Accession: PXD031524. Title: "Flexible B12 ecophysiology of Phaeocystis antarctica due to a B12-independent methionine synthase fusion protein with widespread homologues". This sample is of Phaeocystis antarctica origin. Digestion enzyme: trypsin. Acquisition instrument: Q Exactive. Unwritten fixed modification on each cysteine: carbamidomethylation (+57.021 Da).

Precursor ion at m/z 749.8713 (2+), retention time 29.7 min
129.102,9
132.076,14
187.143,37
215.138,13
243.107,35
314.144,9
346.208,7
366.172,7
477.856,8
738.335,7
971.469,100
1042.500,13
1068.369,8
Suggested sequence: KDHFTAPSHM(ox)RR [60%]; or something unlisted [40%]
Measured neutral mass: 1497.728 Da
Ion assignments: 971.47 y(8)